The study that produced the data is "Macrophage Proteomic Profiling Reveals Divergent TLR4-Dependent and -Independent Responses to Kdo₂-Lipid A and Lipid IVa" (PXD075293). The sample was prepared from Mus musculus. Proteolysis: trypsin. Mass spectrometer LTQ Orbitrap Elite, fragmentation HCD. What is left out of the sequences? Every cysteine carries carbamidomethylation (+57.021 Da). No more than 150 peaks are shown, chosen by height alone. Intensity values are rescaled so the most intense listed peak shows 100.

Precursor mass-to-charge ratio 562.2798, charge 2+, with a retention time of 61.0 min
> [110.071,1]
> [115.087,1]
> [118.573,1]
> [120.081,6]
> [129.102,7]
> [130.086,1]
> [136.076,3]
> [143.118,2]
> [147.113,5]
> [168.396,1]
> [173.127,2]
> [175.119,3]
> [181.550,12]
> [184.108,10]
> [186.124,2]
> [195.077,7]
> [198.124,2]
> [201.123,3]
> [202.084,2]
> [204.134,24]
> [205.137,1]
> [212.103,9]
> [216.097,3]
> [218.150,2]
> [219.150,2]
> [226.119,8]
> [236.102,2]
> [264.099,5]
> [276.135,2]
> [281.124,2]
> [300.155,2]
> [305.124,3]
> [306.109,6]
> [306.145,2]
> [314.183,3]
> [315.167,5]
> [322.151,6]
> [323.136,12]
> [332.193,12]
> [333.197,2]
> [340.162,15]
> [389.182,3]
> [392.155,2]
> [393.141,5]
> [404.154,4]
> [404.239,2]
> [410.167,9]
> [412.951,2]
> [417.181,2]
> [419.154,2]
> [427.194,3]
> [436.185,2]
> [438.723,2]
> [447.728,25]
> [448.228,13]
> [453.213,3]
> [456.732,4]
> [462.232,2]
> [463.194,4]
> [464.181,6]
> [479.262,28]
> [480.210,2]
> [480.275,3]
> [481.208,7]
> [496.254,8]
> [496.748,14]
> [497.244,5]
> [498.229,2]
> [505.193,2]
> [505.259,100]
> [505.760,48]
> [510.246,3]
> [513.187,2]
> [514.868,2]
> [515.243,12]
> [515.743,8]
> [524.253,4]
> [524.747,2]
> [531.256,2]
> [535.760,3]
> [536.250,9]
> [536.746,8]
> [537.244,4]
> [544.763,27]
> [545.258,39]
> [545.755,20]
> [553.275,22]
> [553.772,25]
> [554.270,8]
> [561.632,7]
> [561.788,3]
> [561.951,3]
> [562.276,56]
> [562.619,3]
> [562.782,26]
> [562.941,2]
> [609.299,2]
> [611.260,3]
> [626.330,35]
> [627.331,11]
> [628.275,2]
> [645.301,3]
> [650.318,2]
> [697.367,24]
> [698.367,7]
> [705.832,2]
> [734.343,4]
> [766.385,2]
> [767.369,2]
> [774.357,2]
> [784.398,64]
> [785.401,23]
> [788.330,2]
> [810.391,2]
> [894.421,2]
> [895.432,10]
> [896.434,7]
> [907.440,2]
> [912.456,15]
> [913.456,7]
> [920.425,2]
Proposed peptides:
  NPQSAFFQGK	very strong
Modifications: none
Elemental formula: C51H74N14O15
Cleavages seen: 9 of 9
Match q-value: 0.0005
Source protein: Sterol carrier protein 2 (Scp2, P32020)
Residues: 513-522
Precursor neutral mass: 1122.545 Da
Identified fragments: 505.259 y(9)++ | 784.398 y(7)+ | 562.276 parent++ | 505.760 y(9)++ isotope | 626.330 y(5)+ | 479.262 y(4)+ | 562.782 parent++ isotope | 553.772 parent-NH3++ | 447.728 y(8)-H2O++ | 204.134 y(2)+ | 697.367 y(6)+ | 785.401 y(7)+ isotope | 553.275 parent-H2O++ | 340.162 b(3)+ | 912.456 y(8)+ | 496.748 y(9)-NH3++ | 448.228 y(8)-H2O++ isotope | 323.136 b(3)-NH3+ | 332.193 y(3)+ | 627.331 y(5)+ isotope | 895.432 y(8)-NH3+ | 184.108 a(2)+ | 212.103 b(2)+ | 410.167 b(4)-NH3+ | 554.270 parent-NH3++ isotope | 226.119 internal PQ | 496.254 y(9)-H2O++ | 896.434 y(8)-NH3+ isotope | 481.208 b(5)-NH3+ | 913.456 y(8)+ isotope | 195.077 b(2)-NH3+ | 129.102 y(1)-H2O+ | 698.367 y(6)+ isotope | 120.081 Imm-F | 322.151 b(3)-H2O+ | 315.167 y(3)-NH3+ | 147.113 y(1)+ | 456.732 y(8)++ | 645.301 b(6)+ | 427.194 b(4)+ | 314.183 y(3)-H2O+ | 216.097 internal QS | 453.213 internal SAFF | 628.275 b(6)-NH3+ | 186.124 y(2)-H2O+ | 276.135 internal FQ | 462.232 y(4)-NH3+ | 609.299 y(5)-NH3+ | 531.256 internal PQSAF | 306.145 internal SAF | 767.369 y(7)-NH3+ | 498.229 b(5)+ | 920.425 b(8)+ | 774.357 b(7)-H2O+ | 333.197 y(3)+ isotope | 766.385 y(7)-H2O+ | 198.124 internal PQ-CO | 205.137 y(2)+ isotope | 130.086 y(1)-NH3+